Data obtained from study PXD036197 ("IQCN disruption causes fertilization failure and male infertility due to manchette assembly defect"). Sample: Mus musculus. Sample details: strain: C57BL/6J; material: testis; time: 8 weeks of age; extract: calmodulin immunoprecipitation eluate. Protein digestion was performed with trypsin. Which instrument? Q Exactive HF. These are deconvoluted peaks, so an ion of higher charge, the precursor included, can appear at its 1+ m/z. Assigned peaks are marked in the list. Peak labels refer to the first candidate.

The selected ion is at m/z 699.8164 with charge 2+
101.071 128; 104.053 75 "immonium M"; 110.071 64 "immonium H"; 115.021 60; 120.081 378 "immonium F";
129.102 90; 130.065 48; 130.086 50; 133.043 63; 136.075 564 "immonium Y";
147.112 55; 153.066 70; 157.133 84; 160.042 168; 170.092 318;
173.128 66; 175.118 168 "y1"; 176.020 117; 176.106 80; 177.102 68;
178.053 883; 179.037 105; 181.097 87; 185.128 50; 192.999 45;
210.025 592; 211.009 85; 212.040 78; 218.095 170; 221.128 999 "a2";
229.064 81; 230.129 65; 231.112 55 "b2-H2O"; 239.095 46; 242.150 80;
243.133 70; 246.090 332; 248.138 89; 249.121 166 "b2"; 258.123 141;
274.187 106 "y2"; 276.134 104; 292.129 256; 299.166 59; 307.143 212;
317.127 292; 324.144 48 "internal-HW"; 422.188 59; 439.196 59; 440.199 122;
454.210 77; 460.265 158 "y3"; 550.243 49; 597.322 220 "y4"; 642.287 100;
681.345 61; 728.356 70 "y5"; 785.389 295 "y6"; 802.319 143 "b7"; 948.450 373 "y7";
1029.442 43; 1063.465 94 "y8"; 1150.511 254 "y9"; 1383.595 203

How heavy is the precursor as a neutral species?
1397.618 Da, obtained as 2 × (m/z − 1.00728).

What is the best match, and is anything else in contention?
TFSDYGMHWVR, 99%

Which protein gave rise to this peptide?
Immunoglobulin heavy variable 5-17 (Ighv5-17, A0A075B5R1), residues 47 to 57; number of other genes with the same peptide: 9.

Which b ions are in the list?
b2 and b7.

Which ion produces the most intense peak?
That's a2 at m/z 221.128, in other words the first 2 residues (TF), charge 1+, minus CO.